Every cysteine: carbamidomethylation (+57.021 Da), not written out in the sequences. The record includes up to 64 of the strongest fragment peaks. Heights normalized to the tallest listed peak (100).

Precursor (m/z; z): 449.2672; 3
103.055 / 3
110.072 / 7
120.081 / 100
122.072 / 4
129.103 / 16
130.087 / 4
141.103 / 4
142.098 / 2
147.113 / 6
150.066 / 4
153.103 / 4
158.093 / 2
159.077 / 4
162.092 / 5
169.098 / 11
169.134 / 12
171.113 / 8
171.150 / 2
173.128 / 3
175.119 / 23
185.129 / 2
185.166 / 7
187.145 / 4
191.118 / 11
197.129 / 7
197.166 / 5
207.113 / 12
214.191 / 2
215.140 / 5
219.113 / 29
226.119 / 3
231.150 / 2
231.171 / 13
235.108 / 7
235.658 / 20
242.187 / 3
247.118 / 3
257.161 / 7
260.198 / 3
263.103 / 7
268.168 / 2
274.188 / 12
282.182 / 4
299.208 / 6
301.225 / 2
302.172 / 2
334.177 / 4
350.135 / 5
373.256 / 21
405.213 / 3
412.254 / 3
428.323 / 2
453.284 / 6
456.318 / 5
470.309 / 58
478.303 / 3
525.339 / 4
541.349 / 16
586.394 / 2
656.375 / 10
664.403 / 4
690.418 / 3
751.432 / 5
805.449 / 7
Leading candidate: KITLSFDAPVVR
Match confidence: confident, 99%
PTMs: none
Monoisotopic mass: 1344.7765 Da
Intensity explained: 67%
Cleavages seen: 8 of 11
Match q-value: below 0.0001
From protein: Nucleolar essential protein 1 (NCU02428, V5IKE3)
Location: 190-201
Matched peaks:
175.119 y1
274.188 y2
373.256 y3
470.309 y4
235.658 y4^2
541.349 y5
656.375 y6
242.187 b2
456.318 b4
690.418 b6
805.449 b7
158.093 y1-NH3
257.161 y2-NH3
453.284 y4-NH3
525.339 b5-H2O
214.191 a2
428.323 a4
141.103 int. AP-CO
169.098 int. AP
169.134 int. PV-CO
187.145 int. IT-CO
197.129 int. PV
207.113 int. SF-CO
215.140 int. IT
235.108 int. SF
263.103 int. FD
268.168 int. APV
302.172 int. TLS
350.135 int. SFD
120.081 Imm-F

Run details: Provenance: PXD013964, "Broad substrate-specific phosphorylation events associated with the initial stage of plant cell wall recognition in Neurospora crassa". The sample was prepared from Neurospora crassa. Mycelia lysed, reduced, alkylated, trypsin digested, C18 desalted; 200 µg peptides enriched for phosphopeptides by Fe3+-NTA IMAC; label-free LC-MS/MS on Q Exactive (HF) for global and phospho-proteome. The sample: strain: FGSC 2489; genotype: wild type; medium: Vogel's salts, pre-grown on 2% sucrose; treatment: cellobiose; dose: 0.5%; time: 2 minute. Protease used: trypsin.